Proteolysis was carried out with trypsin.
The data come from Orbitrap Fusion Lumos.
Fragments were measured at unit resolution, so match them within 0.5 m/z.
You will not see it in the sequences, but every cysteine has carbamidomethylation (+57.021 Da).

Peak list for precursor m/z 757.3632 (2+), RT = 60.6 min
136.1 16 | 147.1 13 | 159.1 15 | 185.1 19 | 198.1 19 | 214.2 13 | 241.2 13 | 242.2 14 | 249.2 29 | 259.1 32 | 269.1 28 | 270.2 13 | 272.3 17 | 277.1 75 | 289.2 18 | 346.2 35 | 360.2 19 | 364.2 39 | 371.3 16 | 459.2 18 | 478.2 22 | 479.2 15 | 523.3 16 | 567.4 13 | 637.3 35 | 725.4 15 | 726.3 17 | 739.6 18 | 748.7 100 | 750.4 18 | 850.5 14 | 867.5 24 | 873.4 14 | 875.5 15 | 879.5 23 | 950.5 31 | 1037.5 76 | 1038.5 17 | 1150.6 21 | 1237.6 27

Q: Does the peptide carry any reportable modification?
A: Yes: oxidation on M1.

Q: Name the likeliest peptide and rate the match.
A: M(+15.99)ESLSAEINYAAAK (confident, 99%)

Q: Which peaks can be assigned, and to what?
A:
- y1, 147.1
- y3, 289.2
- y4, 360.2
- y5, 523.3
- y6, 637.3
- y7, 750.4
- y8, 879.5
- y9, 950.5
- y10, 1037.5
- y11, 1150.6
- y12, 1237.6
- b2, 277.1
- b3, 364.2
- b2-H2O, 259.1
- b3-H2O, 346.2
- b4-H2O, 459.2
- a2, 249.2
- precursor-H2O++, 748.7
- Imm-Y, 136.1
- y10 isotope, 1038.5

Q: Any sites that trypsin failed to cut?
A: It has none.

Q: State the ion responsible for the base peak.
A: At m/z 748.7 the ion is precursor-H2O++, which denotes the whole peptide after loss of water.

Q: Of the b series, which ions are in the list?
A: b2 and b3.